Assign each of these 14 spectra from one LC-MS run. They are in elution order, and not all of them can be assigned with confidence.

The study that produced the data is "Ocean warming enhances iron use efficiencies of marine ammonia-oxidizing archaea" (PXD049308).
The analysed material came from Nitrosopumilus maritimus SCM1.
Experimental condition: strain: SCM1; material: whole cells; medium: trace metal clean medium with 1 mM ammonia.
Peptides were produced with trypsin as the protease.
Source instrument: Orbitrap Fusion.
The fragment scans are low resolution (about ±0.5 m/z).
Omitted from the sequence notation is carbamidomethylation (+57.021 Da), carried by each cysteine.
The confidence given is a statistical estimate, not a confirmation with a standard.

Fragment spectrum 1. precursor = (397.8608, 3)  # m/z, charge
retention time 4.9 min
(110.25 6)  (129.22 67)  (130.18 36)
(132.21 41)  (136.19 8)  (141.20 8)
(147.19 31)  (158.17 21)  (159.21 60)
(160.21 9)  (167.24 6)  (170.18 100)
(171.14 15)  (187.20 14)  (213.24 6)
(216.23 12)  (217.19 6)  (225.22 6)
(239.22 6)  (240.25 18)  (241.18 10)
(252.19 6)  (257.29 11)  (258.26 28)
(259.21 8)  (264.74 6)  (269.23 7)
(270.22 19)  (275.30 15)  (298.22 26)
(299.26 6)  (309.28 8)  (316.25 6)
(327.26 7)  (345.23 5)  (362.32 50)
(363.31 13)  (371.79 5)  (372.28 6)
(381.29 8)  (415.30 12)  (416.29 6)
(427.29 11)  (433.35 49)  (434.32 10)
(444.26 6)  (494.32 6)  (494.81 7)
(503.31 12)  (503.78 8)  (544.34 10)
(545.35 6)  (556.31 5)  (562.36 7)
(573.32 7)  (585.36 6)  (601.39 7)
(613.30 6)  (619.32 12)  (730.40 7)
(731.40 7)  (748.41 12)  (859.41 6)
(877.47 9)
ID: WKEEGEASQK (confidence 99%)
Assignments: 129.22 (y1-H2O+), 147.19 (y1+), 158.17 (b2++), 159.21 (immonium W), 257.29 (y2-H2O+), 258.26 (y2-NH3+), 275.30 (y2+), 298.22 (b2-NH3+), 345.23 (y3-NH3+), 362.32 (y3+), 363.31 (y3+ isotope), 415.30 (y4-H2O+), 427.29 (b3-NH3+), 433.35 (y4+), 434.32 (y4+ isotope), 444.26 (b3+), 503.31 (y9++), 544.34 (y5-H2O+), 556.31 (b4-NH3+), 562.36 (y5+), 573.32 (b4+), 601.39 (y6-H2O+), 613.30 (b5-NH3+), 619.32 (y6+), 730.40 (y7-H2O+), 748.41 (y7+), 877.47 (y8+)

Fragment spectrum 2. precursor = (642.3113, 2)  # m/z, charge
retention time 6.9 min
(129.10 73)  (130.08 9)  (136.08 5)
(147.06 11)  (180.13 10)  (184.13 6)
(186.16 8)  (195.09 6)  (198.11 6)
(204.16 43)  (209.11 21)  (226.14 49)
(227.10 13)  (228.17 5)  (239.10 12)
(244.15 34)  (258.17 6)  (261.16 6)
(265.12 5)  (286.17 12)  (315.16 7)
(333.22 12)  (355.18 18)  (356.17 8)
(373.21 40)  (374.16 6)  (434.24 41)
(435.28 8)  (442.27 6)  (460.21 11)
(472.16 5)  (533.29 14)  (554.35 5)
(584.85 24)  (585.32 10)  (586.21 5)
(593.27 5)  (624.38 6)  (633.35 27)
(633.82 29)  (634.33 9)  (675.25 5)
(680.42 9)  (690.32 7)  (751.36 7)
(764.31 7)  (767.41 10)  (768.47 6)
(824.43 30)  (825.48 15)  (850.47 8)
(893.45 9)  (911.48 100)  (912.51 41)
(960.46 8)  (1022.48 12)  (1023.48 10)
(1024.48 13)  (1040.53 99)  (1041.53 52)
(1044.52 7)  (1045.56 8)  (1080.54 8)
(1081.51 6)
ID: DKESGSFVTEGK (confidence 99%)
Assignments: 129.10 (y1-H2O+), 147.06 (y1+), 186.16 (y2-H2O+), 204.16 (y2+), 226.14 (b2-H2O+), 244.15 (b2+), 315.16 (y3-H2O+), 333.22 (y3+), 355.18 (b3-H2O+), 373.21 (b3+), 374.16 (b3+ isotope), 434.24 (y4+), 435.28 (y4+ isotope), 442.27 (b4-H2O+), 460.21 (b4+), 533.29 (y5+), 584.85 (y11++), 633.35 (prec-H2O++), 680.42 (y6+), 751.36 (b7+), 767.41 (y7+), 768.47 (y7+ isotope), 824.43 (y8+), 825.48 (y8+ isotope), 850.47 (b8+), 893.45 (y9-H2O+), 911.48 (y9+), 912.51 (y9+ isotope), 1022.48 (y10-H2O+), 1040.53 (y10+), 1041.53 (y10+ isotope), 1080.54 (b10+), 1081.51 (b10+ isotope)

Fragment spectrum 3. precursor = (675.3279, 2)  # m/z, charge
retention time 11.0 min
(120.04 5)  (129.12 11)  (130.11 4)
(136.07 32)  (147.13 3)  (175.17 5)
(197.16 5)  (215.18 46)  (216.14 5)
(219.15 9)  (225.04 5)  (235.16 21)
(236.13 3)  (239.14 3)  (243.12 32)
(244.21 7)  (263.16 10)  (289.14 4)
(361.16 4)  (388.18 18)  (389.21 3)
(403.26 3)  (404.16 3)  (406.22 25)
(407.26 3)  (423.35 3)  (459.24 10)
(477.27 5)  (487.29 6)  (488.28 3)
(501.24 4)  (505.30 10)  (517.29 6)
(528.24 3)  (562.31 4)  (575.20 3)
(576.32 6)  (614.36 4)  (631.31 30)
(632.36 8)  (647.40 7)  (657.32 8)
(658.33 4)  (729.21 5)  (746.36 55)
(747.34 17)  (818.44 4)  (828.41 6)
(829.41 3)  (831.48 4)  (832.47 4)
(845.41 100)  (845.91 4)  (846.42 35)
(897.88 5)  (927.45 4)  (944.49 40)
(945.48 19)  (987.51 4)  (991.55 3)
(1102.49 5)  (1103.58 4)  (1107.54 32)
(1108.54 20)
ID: EIYVVDNNNNR (confidence 99%)
Assignments: 136.07 (immonium Y), 175.17 (y1+), 215.18 (a2+), 243.12 (b2+), 289.14 (y2+), 388.18 (b3-H2O+), 403.26 (y3+), 406.22 (b3+), 407.26 (b3+ isotope), 423.35 (y7++), 477.27 (a4+), 487.29 (b4-H2O+), 505.30 (b4+), 517.29 (y4+), 576.32 (a5+), 614.36 (y5-NH3+), 631.31 (y5+), 632.36 (y5+ isotope), 746.36 (y6+), 747.34 (y6+ isotope), 828.41 (y7-NH3+), 829.41 (y7-NH3+ isotope), 845.41 (y7+), 927.45 (y8-NH3+), 944.49 (y8+), 945.48 (y8+ isotope), 1107.54 (y9+), 1108.54 (y9+ isotope)

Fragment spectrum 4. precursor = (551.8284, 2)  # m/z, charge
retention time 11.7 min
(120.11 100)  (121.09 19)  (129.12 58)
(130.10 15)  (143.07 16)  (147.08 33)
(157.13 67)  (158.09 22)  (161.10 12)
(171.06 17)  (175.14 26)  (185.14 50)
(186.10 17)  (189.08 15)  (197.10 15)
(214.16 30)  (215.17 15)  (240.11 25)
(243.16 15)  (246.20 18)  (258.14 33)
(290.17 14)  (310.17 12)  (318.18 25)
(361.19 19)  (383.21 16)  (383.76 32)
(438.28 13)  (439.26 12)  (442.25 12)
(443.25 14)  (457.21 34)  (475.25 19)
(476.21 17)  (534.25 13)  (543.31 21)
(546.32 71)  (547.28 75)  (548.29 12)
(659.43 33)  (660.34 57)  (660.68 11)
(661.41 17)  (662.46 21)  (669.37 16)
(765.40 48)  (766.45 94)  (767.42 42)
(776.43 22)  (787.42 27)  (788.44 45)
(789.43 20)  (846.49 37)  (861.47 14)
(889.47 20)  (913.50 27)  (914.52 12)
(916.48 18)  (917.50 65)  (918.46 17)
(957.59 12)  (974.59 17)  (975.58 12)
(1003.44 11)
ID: KQAISLSEVK (confidence 90%)
Assignments: 129.12 (y1-H2O+), 147.08 (y1+), 240.11 (b2-NH3+), 246.20 (y2+), 310.17 (b3-H2O+), 662.46 (y6+), 846.49 (y8+), 974.59 (y9+), 975.58 (y9+ isotope)

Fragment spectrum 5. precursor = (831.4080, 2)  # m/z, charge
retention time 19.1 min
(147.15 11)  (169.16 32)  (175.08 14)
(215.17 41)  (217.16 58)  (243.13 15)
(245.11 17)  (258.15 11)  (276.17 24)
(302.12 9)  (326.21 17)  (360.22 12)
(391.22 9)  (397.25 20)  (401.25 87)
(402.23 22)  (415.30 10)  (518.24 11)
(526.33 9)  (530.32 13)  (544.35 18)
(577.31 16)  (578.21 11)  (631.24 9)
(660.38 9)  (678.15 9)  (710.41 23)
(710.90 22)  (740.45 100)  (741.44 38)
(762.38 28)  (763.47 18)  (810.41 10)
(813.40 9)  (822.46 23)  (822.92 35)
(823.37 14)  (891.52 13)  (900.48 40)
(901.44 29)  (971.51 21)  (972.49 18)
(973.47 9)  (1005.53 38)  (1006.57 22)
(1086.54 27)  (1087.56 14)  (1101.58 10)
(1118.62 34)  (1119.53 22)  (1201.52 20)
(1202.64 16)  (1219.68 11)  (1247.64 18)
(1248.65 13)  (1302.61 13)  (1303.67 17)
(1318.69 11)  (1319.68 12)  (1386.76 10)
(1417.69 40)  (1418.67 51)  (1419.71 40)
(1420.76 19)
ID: EITAEINEGKWDEK (confidence 99%)
Assignments: 147.15 (y1+), 215.17 (a2+), 243.13 (b2+), 258.15 (y2-H2O+), 276.17 (y2+), 326.21 (b3-H2O+), 391.22 (y3+), 397.25 (b4-H2O+), 415.30 (b4+), 526.33 (b5-H2O+), 544.35 (b5+), 577.31 (y4+), 710.41 (y12++), 762.38 (y6+), 822.46 (prec-H2O++), 891.52 (y7+), 900.48 (b8+), 901.44 (b8+ isotope), 1005.53 (y8+), 1006.57 (y8+ isotope), 1101.58 (y9-NH3+), 1118.62 (y9+), 1119.53 (y9+ isotope), 1247.64 (y10+), 1248.65 (y10+ isotope), 1318.69 (y11+), 1386.76 (b12+), 1419.71 (y12+), 1420.76 (y12+ isotope)

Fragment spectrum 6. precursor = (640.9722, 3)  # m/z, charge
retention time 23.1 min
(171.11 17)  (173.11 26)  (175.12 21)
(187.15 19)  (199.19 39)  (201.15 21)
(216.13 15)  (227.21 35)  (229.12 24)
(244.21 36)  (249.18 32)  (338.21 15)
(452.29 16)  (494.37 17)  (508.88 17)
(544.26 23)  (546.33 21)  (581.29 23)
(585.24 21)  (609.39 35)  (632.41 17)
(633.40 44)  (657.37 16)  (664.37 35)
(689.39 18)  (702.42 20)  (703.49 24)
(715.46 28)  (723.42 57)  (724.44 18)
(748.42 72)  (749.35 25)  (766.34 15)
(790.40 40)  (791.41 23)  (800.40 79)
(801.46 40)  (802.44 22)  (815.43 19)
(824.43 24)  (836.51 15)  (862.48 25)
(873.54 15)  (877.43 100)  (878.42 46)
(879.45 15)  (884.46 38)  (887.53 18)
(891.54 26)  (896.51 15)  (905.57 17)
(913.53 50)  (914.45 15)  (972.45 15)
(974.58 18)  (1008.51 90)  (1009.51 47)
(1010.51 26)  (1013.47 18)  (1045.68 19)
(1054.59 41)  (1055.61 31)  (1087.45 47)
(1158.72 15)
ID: KNNIDSQIMEDSELER (confidence 99%)
Assignments: 175.12 (y1+), 452.29 (b4-H2O+), 546.33 (y4+), 585.24 (b5+), 633.40 (y5+), 748.42 (y6+), 749.35 (y6+ isotope), 800.40 (b7+), 801.46 (b7+ isotope), 877.43 (y7+), 878.42 (y7+ isotope), 913.53 (b8+), 914.45 (b8+ isotope), 1008.51 (y8+), 1009.51 (y8+ isotope)

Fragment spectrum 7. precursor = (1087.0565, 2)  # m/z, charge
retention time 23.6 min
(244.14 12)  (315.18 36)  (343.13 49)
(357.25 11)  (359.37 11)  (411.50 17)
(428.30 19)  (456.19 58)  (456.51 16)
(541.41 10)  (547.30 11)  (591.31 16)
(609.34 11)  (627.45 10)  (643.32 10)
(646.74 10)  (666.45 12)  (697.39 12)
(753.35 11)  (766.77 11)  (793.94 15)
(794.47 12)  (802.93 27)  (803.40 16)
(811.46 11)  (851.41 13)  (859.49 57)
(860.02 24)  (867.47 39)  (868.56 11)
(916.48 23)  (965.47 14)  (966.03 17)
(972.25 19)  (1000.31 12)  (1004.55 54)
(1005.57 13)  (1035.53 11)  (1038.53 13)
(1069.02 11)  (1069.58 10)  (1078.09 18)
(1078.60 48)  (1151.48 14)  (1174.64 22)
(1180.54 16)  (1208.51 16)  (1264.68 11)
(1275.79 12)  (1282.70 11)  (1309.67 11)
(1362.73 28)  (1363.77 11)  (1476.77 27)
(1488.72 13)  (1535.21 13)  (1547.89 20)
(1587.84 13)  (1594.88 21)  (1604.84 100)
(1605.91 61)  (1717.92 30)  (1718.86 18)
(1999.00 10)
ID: AGDVIIGANSTGIHSNGYSLAR (confidence 99%)
Assignments: 244.14 (b3+), 315.18 (a4+), 343.13 (b4+), 359.37 (y3+), 428.30 (a5+ or y4-H2O+), 456.19 (b5+), 541.41 (a6+), 591.31 (y5-H2O+), 609.34 (y5+), 666.45 (y6+), 697.39 (b8+), 793.94 (y16-H2O++), 794.47 (b9-NH3+), 802.93 (y16++), 811.46 (b9+), 859.49 (y17++), 867.47 (y8+), 868.56 (y8+ isotope), 965.47 (y19++), 1004.55 (y9+), 1005.57 (y9+ isotope), 1038.53 (b12-H2O+), 1078.09 (prec-H2O++), 1174.64 (y11+), 1275.79 (y12+), 1362.73 (y13+), 1363.77 (y13+ isotope), 1476.77 (y14+), 1547.89 (y15+), 1587.84 (y16-NH3+), 1604.84 (y16+), 1605.91 (y16+ isotope), 1717.92 (y17+), 1718.86 (y17+ isotope), 1999.00 (b21+)

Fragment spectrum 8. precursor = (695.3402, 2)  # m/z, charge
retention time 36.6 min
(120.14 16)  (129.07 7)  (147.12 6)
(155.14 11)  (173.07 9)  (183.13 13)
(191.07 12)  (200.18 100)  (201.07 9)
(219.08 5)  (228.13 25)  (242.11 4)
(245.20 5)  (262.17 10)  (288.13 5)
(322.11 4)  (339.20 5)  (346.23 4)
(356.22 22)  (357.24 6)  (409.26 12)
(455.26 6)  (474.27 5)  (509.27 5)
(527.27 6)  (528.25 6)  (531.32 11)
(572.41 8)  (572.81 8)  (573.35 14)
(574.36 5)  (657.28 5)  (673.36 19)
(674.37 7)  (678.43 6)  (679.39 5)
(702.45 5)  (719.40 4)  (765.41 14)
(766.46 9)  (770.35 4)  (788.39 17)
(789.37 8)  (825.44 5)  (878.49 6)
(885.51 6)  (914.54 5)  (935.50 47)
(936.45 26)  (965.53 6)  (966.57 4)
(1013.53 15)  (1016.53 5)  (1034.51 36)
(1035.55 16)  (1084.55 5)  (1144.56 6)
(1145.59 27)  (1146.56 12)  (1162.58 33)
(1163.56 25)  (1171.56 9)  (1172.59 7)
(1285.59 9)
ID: NIQVFDTYFDK (confidence 99%)
Assignments: 120.14 (immonium F), 129.07 (y1-H2O+), 147.12 (y1+), 200.18 (a2+), 228.13 (b2+), 245.20 (y2-NH3+), 262.17 (y2+), 339.20 (b3-NH3+), 356.22 (b3+), 357.24 (b3+ isotope), 409.26 (y3+), 455.26 (b4+), 572.41 (y4+), 572.81 (y9-H2O++), 673.36 (y5+), 674.37 (y5+ isotope), 770.35 (y6-H2O+), 788.39 (y6+), 789.37 (y6+ isotope), 935.50 (y7+), 936.45 (y7+ isotope), 1016.53 (y8-H2O+), 1034.51 (y8+), 1035.55 (y8+ isotope), 1144.56 (y9-H2O+), 1145.59 (y9-NH3+), 1146.56 (y9-NH3+ isotope), 1162.58 (y9+), 1163.56 (y9+ isotope)

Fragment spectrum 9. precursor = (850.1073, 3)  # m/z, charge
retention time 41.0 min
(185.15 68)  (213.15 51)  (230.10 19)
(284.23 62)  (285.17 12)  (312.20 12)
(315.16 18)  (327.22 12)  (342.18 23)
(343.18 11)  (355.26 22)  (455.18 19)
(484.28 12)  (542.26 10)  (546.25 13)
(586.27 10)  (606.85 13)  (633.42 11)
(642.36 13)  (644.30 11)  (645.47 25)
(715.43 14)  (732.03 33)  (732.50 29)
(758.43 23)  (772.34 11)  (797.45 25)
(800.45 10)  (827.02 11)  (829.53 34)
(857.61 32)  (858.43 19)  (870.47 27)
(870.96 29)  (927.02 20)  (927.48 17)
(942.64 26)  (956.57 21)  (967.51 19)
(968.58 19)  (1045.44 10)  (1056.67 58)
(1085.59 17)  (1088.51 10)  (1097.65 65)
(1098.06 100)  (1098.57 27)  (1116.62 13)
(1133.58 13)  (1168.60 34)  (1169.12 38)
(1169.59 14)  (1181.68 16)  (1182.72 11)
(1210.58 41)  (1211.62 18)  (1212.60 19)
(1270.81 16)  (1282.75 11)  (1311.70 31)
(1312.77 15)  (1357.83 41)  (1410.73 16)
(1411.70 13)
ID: LVAAPDEISLEVTPHDIVQQMDK (confidence 90%)
Assignments: 185.15 (a2+), 213.15 (b2+), 284.23 (b3+), 327.22 (a4+), 355.26 (b4+), 732.03 (y19+++), 827.02 (y14++), 870.47 (y15++), 927.02 (y16++), 1088.51 (y19-H2O++), 1097.65 (y19++), 1168.60 (y21++), 1210.58 (y10+), 1211.62 (y10+ isotope), 1311.70 (y11+), 1312.77 (y11+ isotope), 1410.73 (y12+), 1411.70 (y12+ isotope)

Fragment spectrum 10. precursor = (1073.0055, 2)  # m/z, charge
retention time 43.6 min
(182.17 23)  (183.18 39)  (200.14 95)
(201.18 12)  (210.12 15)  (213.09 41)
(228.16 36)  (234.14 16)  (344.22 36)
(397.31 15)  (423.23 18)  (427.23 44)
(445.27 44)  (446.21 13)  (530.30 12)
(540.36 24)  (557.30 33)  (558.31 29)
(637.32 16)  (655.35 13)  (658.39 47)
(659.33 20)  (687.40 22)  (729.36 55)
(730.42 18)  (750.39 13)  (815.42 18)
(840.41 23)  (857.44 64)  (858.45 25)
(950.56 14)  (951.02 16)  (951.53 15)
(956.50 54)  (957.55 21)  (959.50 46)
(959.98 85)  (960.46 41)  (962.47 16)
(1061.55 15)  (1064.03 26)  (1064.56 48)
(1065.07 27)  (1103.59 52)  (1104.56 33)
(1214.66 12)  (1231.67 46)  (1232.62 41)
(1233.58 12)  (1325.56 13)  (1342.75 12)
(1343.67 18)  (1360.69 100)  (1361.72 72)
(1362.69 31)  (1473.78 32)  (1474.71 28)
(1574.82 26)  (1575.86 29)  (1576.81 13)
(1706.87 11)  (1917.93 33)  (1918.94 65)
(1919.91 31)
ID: QVPDMTIEQFVQATCYSK (confidence 99%)
Assignments: 200.14 (a2+), 210.12 (b2-H2O+), 228.16 (b2+), 234.14 (y2+), 397.31 (y3+), 423.23 (b4-NH3+), 540.36 (y4-NH3+), 557.30 (y4+), 655.35 (b6-NH3+), 658.39 (y5+), 659.33 (y5+ isotope), 729.36 (y6+), 730.42 (y6+ isotope), 840.41 (y7-NH3+), 857.44 (y7+), 858.45 (y7+ isotope), 950.56 (y16-H2O++), 956.50 (y8+), 957.55 (y8+ isotope), 959.50 (y16++), 1064.03 (prec-H2O++), 1103.59 (y9+), 1104.56 (y9+ isotope), 1214.66 (y10-NH3+), 1231.67 (y10+), 1232.62 (y10+ isotope), 1342.75 (y11-H2O+), 1343.67 (y11-NH3+), 1360.69 (y11+), 1361.72 (y11+ isotope), 1473.78 (y12+), 1474.71 (y12+ isotope), 1574.82 (y13+), 1575.86 (y13+ isotope), 1917.93 (y16+)

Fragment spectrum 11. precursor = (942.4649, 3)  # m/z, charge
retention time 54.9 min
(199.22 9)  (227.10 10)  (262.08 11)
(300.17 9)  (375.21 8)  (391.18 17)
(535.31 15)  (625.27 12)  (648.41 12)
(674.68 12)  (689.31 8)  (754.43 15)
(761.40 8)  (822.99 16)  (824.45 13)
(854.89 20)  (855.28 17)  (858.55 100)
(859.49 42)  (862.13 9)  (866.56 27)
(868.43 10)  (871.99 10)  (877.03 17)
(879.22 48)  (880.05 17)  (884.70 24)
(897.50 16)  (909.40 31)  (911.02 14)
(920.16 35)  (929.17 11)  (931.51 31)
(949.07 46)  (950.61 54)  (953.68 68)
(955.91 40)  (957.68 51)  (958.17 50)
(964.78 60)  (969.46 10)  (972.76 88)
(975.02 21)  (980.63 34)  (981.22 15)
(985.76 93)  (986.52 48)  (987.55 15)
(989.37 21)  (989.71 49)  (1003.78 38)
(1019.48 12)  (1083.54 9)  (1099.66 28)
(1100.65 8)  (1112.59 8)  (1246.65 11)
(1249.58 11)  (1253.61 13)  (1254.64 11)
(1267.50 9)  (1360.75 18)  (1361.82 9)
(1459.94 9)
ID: TCELGQTNDFTVVNFIQPILGTSDR (confidence 99%)
Assignments: 262.08 (b2+), 391.18 (b3+), 535.31 (y5+), 648.41 (y6+), 689.31 (b6+), 761.40 (y7+), 854.89 (b15-H2O++), 858.55 (y8+), 859.49 (y8+ isotope), 969.46 (y9-NH3+), 1019.48 (b9+), 1099.66 (y10+), 1100.65 (y10+ isotope), 1246.65 (y11+), 1249.58 (b11-H2O+), 1267.50 (b11+), 1360.75 (y12+), 1361.82 (y12+ isotope), 1459.94 (y13+)

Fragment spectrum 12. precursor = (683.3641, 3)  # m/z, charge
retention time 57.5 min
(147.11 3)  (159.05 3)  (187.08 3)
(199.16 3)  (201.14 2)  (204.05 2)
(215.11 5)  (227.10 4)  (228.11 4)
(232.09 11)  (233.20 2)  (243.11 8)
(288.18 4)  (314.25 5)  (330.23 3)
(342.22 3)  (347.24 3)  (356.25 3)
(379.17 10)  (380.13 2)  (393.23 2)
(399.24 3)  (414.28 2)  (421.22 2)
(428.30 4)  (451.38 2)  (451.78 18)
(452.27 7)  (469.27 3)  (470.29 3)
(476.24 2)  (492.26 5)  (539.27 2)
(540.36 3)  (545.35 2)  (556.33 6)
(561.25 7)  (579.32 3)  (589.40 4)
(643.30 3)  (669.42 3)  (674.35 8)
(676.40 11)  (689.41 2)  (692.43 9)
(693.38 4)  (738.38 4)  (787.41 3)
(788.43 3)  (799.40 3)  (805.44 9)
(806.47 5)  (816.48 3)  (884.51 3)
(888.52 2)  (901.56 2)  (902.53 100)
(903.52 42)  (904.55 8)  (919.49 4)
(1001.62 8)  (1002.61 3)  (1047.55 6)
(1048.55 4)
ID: ACFLSLLNQVPESLESLK (confidence 99%)
Assignments: 147.11 (y1+), 232.09 (b2+), 347.24 (y3+), 379.17 (b3+), 380.13 (b3+ isotope), 451.78 (y8++), 476.24 (y4+), 492.26 (b4+), 561.25 (b5-H2O+), 579.32 (b5+), 589.40 (y5+), 674.35 (b6-H2O+), 676.40 (y6+), 692.43 (b6+), 693.38 (b6+ isotope), 805.44 (y7+ or b7+), 884.51 (y8-H2O+), 902.53 (y8+), 903.52 (y8+ isotope), 919.49 (b8+), 1001.62 (y9+), 1002.61 (y9+ isotope), 1047.55 (b9+), 1048.55 (b9+ isotope)

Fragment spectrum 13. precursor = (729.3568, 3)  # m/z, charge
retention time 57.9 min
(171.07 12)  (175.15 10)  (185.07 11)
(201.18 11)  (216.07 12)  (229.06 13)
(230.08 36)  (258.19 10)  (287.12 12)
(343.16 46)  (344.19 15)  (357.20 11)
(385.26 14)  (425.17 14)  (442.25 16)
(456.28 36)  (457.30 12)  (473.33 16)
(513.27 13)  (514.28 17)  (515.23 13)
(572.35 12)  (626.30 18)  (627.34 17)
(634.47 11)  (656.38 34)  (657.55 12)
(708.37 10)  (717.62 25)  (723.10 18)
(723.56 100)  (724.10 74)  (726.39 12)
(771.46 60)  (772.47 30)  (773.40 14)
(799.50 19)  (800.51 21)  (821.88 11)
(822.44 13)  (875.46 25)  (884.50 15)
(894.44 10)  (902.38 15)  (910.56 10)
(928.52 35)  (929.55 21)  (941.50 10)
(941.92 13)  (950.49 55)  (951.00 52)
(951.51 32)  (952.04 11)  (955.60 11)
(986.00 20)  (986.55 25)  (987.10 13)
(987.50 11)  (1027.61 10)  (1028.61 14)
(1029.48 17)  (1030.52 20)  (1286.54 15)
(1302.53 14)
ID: ALVGGATCNIAGFVSGYTGDGAK (confidence 60%); or none of these (confidence 40%)
Assignments: 185.07 (b2+), 201.18 (y2-NH3+), 258.19 (y3-NH3+), 723.56 (prec-H2O+++), 1028.61 (b11+)

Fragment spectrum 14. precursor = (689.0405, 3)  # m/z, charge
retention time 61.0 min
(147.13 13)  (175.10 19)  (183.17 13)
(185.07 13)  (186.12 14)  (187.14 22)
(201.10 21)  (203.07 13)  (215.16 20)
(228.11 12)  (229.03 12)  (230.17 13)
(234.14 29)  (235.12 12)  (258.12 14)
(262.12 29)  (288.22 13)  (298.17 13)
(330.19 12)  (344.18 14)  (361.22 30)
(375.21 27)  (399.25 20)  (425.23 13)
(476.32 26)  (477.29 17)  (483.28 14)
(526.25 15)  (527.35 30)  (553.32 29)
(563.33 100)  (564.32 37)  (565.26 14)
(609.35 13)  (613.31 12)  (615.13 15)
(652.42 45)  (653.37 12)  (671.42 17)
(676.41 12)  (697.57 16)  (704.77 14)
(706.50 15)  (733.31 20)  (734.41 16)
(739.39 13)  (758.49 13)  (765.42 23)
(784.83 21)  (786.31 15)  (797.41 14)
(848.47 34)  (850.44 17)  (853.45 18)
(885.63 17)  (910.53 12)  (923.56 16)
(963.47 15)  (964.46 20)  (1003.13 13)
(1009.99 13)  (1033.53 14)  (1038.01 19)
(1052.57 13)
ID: LTDSILNLSNASAIVAGFMK (confidence 90%)
Assignments: 147.13 (y1+), 187.14 (a2+), 215.16 (b2+), 330.19 (b3+), 399.25 (b4-H2O+), 425.23 (y3+), 527.35 (b10-H2O++), 553.32 (y5+), 652.42 (y6+), 653.37 (y6+ isotope), 739.39 (b7-H2O+), 765.42 (y7+), 853.45 (b8-NH3+), 923.56 (y9+)